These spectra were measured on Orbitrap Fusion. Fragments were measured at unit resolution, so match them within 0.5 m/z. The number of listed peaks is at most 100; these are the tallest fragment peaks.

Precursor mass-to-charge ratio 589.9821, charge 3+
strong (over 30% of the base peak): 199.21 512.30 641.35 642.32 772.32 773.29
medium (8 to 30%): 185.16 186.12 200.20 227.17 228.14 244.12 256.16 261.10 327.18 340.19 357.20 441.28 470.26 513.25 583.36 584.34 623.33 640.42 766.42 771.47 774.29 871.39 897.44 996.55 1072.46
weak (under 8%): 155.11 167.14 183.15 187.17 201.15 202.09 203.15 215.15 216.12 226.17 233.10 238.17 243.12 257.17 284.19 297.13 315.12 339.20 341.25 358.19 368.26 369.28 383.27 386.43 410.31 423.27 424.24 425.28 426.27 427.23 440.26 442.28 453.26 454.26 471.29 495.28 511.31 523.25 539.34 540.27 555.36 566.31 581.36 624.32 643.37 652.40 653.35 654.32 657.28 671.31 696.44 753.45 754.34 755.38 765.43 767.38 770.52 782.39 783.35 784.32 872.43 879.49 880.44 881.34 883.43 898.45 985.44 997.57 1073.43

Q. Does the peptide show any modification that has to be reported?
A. Yes. To be listed: a heavy SILAC label on R16.

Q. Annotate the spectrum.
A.
  167.14 y1-H2O
  185.16 y1
  199.21 a2
  227.17 b2
  238.17 y2-H2O
  256.16 y2
  327.18 y3
  340.19 b3
  423.27 y4-H2O
  424.24 y4-NH3
  441.28 y4
  442.28 y4 13C
  454.26 b4
  495.28 y5-NH3
  512.30 y5
  513.25 y5 13C
  566.31 b5-NH3
  583.36 b5
  584.34 b5 13C
  623.33 y6-H2O
  641.35 y6
  642.32 y6 13C
  696.44 b6
  754.34 y7-H2O
  765.43 b7-H2O
  766.42 b7-NH3
  767.38 b7-NH3 13C
  771.47 y14(2+)
  772.32 y7
  773.29 y7 13C
  871.39 y8
  872.43 y8 13C
  879.49 b8-H2O
  897.44 b8
  898.45 b8 13C
  985.44 y9
  996.55 b9
  997.57 b9 13C
  1072.46 y10
  1073.43 y10 13C

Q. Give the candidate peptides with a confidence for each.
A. LIINELSNVMEANAAR[+10.0083] [0.99]

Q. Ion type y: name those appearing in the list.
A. y1, y2, y3, y4, y5, y6, y7, y8, y9, y10 and y14.